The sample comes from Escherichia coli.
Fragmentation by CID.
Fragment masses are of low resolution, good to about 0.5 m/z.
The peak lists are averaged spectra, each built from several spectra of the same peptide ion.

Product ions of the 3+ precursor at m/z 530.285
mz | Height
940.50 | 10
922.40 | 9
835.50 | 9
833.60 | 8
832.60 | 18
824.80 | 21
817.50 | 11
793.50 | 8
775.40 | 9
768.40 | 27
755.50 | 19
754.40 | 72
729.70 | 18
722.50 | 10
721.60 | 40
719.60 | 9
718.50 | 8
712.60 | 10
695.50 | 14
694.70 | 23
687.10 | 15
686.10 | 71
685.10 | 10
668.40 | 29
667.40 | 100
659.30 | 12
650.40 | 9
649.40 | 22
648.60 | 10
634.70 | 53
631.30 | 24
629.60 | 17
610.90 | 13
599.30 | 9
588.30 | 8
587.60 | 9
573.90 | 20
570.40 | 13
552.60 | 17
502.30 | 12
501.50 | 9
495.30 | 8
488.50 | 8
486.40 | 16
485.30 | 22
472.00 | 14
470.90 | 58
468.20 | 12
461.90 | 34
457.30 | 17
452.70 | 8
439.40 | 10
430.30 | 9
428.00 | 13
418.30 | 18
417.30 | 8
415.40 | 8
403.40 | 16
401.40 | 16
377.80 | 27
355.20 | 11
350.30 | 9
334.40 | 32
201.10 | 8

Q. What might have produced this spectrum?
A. LSITAYWSPLYFK [99%]

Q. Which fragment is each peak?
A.
201.10: b2
334.40: y5++
377.80: y6++
415.40: b4
418.30: b7++
452.70: b8-H2O++
457.30: y3
461.90: b8++
470.90: y7++
552.60: y8++
570.40: y4
588.30: y9++
648.60: b11++
649.40: b6 or y5-H2O
667.40: y5
668.40: y5 isotope
686.10: y11-H2O++
721.60: b12++
754.40: y6
755.50: y6 isotope
835.50: b7
922.40: b8
940.50: y7

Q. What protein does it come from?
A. MltA-interacting protein (mipA, P0A908), residues 78 to 90.